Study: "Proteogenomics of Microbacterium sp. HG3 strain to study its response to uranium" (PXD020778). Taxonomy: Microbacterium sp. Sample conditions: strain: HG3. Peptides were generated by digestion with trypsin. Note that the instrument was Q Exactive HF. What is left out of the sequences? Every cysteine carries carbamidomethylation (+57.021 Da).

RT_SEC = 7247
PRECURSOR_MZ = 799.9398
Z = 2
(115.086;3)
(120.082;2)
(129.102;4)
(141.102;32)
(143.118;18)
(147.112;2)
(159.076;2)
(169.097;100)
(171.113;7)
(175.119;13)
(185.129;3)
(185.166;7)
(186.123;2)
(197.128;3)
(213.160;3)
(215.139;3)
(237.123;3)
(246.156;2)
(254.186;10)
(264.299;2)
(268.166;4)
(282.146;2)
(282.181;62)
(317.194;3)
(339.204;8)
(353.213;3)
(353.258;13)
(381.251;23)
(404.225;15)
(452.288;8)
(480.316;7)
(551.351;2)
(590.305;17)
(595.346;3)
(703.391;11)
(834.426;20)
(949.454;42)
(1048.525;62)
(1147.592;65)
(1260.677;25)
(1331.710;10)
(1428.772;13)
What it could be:
1) AVPAIVVDMLWSAAR (prob. 99%)
Modified residues: none | Formula: C73H119N19O19S | Matched intensity: 92% | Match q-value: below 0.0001 | Residues the ladder does not order: A1-V2
Matched peaks: 169.097 [internal PA]; 1147.592 [y10]; 282.181 [internal PAI]; 1048.525 [y9]; 949.454 [y8]; 141.102 [internal PA-CO]; 1260.677 [y11]; 381.251 [internal VPAI]; 834.426 [y7]; 143.118 [a2]; 590.305 [y5]; 404.225 [y4]; 1428.772 [y13]; 175.119 [y1]; 703.391 [y6]; 1331.710 [y12]; 339.204 [b4]; 452.288 [b5]; 171.113 [b2]; 480.316 [internal PAIVV]; 185.166 [internal IV-CO]; 268.166 [b3]; 213.160 [internal IV]; 185.129 [internal AI]; 317.194 [y3]; 197.128 [internal VP]; 595.346 [internal PAIVVD]; 246.156 [y2]; 159.076 [internal SA]; 551.351 [b6]